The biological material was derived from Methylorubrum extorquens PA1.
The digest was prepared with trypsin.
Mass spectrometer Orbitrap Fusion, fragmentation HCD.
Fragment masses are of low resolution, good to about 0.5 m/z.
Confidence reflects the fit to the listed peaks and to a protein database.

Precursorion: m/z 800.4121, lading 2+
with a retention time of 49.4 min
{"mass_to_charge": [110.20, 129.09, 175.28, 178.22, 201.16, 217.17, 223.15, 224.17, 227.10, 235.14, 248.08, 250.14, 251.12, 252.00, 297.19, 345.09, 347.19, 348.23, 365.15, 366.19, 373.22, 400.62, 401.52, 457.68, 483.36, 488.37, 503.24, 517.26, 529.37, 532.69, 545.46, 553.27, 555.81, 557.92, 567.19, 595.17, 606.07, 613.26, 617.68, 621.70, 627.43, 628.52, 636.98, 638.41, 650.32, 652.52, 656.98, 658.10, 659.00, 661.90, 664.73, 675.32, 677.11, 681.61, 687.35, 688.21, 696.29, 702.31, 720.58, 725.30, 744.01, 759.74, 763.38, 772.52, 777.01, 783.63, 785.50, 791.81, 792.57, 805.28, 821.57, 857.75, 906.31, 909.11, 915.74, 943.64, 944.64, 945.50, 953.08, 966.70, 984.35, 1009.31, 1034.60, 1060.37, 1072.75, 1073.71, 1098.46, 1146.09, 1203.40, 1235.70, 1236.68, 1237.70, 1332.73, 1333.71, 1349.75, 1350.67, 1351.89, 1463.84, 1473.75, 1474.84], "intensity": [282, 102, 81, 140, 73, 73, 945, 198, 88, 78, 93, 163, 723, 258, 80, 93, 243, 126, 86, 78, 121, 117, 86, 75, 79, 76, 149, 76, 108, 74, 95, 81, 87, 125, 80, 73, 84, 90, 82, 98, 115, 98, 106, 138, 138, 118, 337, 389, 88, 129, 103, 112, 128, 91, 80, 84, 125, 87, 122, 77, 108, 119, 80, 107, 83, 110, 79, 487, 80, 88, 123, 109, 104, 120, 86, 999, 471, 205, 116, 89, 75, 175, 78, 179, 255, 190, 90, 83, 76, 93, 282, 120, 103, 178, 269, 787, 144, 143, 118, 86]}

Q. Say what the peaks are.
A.
y1: 175.28
a2: 223.15
b2: 251.12
y3: 345.09
b3-H2O: 347.19
b3: 365.15
y5: 545.46
b12^2 or b5: 656.98
y6: 658.10
y6 13C: 659.00
y12^2: 675.32
precursor-H2O^2: 791.81
y9: 943.64
y9 13C: 944.64
y10: 1072.75
y10 13C: 1073.71
y11: 1235.70
y12: 1349.75

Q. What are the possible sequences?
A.
1. HINYEPSTLAEGLR 99%

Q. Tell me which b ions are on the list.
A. b2 and b3.